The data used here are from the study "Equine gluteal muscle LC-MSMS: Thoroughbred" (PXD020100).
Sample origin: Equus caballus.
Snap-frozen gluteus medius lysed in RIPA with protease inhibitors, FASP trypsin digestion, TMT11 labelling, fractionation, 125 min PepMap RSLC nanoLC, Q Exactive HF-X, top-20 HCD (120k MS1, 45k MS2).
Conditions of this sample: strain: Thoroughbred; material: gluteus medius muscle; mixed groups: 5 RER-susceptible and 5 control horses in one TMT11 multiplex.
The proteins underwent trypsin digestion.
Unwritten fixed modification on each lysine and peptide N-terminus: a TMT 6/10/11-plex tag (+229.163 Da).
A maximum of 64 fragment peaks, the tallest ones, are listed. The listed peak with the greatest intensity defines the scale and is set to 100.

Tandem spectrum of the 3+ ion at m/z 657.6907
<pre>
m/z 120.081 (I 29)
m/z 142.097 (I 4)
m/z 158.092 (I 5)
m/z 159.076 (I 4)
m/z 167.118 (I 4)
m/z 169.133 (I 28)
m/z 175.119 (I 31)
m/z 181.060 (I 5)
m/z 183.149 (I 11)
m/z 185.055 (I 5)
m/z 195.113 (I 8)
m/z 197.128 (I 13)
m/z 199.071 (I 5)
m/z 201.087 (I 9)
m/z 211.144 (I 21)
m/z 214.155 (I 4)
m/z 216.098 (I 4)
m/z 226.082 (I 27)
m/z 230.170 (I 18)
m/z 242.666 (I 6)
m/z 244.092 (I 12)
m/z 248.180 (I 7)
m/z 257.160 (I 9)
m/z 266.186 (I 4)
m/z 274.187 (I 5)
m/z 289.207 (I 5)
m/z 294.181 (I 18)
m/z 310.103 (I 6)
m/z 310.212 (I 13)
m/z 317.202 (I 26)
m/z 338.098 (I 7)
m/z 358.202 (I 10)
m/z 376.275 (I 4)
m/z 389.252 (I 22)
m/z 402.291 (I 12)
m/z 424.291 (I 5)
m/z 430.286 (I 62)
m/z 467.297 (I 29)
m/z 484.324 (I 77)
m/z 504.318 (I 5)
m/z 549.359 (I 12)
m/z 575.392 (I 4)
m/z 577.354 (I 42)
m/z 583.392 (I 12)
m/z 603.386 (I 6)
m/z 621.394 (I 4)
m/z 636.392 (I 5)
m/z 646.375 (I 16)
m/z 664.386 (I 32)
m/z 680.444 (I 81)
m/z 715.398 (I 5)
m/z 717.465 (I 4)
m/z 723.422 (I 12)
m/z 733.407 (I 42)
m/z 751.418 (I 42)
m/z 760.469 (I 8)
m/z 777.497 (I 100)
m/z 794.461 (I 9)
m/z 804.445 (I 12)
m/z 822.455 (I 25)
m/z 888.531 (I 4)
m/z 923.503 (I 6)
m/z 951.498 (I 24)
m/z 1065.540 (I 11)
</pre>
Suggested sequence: SLFSSAENEPPVPLVR
Match confidence: 99%
Theoretical neutral mass: 1970.0676 Da; Precursor error: -8.8 ppm; Backbone bonds with an ion: 14 of 15; Stretches of unproven order: P13-L14
Ion assignments:
- y7, 777.497
- y6, 680.444
- y4, 484.324
- b2, 430.286
- b3, 577.354
- b5, 751.418
- b5-H2O, 733.407
- b4, 664.386
- y1, 175.119
- imm(F), 120.081
- y4-NH3, 467.297
- PV-CO internal, 169.133
- EN-H2O internal, 226.082
- b1, 317.202
- b6, 822.455
- b7, 951.498
- y7++, 389.252
- PL internal, 211.144
- intact tag, 230.170
- PPV internal, 294.181
- b4-H2O, 646.375
- PV internal, 197.128
- VPL internal, 310.212
- a2, 402.291
- a5, 723.422
- EN internal, 244.092
- b6-H2O, 804.445
- a3, 549.359
- y5, 583.392
- b8, 1065.540
- PL-CO internal, 183.149
- y2-NH3, 257.160
- a6, 794.461
- AE internal, 201.087
- y7-NH3, 760.469
- PP internal, 195.113
- y4++, 242.666
- a7, 923.503
- PPVPLV internal, 603.386
- PPVPL internal, 504.318
- y1-NH3, 158.092
- a4, 636.392
- a1, 289.207
- y2, 274.187
- PP-CO internal, 167.118
- y8-H2O, 888.531
- EN-CO internal, 216.098
- SA internal, 159.076